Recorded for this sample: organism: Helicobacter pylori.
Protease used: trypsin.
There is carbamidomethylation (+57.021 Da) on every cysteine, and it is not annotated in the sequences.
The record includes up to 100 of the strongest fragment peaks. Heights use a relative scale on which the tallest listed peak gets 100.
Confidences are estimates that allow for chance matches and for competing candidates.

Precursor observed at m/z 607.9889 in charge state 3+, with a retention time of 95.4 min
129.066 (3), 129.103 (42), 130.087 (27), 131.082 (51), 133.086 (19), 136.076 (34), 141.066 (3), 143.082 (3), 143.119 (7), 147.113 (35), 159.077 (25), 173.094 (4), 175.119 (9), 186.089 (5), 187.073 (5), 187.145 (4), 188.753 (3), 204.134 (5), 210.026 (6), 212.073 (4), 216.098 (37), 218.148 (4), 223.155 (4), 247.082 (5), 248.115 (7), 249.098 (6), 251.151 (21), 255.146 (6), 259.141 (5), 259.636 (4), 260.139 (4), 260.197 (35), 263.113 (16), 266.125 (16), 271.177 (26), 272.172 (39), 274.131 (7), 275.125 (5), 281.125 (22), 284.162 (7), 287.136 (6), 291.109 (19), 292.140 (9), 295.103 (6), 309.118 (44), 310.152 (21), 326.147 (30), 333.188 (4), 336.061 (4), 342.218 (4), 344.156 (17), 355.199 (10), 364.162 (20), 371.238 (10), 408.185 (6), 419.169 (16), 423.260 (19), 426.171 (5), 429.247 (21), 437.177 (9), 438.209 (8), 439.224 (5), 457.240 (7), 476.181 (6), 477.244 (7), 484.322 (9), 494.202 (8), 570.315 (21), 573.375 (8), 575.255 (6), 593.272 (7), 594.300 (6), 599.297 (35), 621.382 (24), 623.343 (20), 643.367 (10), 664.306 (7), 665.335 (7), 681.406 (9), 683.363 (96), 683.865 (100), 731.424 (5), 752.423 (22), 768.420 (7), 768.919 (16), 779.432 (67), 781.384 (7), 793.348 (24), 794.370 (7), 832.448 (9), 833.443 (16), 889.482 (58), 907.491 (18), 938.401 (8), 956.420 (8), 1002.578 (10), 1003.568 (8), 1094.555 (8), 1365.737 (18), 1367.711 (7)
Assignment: SAGAGIPEHLHMHLVPR
Probability correct: 99%
Modifications: none; Molecular formula: C80H128N26O21S; Theoretical neutral mass: 1820.9468 Da; Mass error: -1.1 ppm; Matched intensity: 43%; Cleavages seen: 14 of 16; From protein: AP-4-A phosphorylase (HPATCC43504_00940, A0AAD1G3W8); Residues: 108-124; Protein's organism: Helicobacter pylori; Measured neutral mass: 1820.945 Da; Order taken from the database: S1-A2, P7-E8
Peak assignments: 131.08 a2, 141.07 b2-H2O, 159.08 b2, 175.12 y1, 186.09 internal-GAG, 216.10 b3, 255.15 y2-NH3, 259.14 a4, 272.17 y2, 287.14 b4, 326.15 b5-H2O, 344.16 b5, 364.16 internal-PEH, 371.24 y3, 429.25 a6, 439.22 b6-H2O, 457.24 b6, 477.24 internal-IPEH, 484.32 y4, 570.32 y9++, 621.38 y5, 665.34 b8-H2O, 683.36 y11++, 683.87 y11++ isotope, 752.42 y6, 768.42 y13++, 832.45 y15++, 889.48 y7, 1002.58 y8, 1365.74 y11